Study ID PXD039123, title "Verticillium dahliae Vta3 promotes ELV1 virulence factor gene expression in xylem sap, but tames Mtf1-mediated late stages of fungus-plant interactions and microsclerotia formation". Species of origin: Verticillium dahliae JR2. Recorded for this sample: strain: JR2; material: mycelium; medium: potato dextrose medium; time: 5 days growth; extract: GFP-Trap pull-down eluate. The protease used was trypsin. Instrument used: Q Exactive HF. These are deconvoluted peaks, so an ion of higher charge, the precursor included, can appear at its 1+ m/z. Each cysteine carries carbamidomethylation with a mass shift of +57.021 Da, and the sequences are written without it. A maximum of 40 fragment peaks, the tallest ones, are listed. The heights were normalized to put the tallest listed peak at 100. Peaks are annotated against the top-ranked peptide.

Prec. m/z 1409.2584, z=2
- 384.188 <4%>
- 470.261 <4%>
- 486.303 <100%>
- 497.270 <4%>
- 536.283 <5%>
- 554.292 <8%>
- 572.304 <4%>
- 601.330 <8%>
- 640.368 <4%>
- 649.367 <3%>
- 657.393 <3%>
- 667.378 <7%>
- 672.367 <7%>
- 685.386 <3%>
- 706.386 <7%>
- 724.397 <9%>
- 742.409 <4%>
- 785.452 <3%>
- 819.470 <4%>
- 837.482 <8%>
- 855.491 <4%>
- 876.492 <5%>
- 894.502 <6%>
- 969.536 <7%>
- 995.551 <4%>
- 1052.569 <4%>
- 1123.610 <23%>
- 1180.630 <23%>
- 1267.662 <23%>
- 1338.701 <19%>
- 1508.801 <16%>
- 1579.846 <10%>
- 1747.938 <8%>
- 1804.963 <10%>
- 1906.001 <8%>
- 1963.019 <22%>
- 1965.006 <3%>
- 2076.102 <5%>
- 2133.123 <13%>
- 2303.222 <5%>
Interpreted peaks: 486.303 y4 | 601.330 y5 +D | 672.367 y6 +A | 785.452 y7 +L | 969.536 y9 +PS | 1123.610 y11 +PG | 1180.630 y12 +G | 1267.662 y13 +S | 1338.701 y14 +A | 1508.801 y16 +VA | 1579.846 y17 +A | 1747.938 y19 +PA | 1804.963 y20 +G | 1906.001 y21 +T | 1963.019 y22 +G | 2076.102 y23 +L | 2133.123 y24 +G | 2303.222 y26 +GL | 572.304 b7 | 685.386 b8 +L | 742.409 b9 +G | 855.491 b10 +L | 384.188 b5-H2O | 497.270 b6-H2O | 554.292 b7-H2O | 667.378 b8-H2O | 724.397 b9-H2O | 837.482 b10-H2O | 894.502 b11-H2O | 995.551 b12-H2O | 1052.569 b13-H2O | 657.393 a8
Match: SSGLGLGLGLGTGPAAVAASGPGPSLADPTLR
Confidence: confident, 99%
PTMs: none; Mass error: -0.3 ppm; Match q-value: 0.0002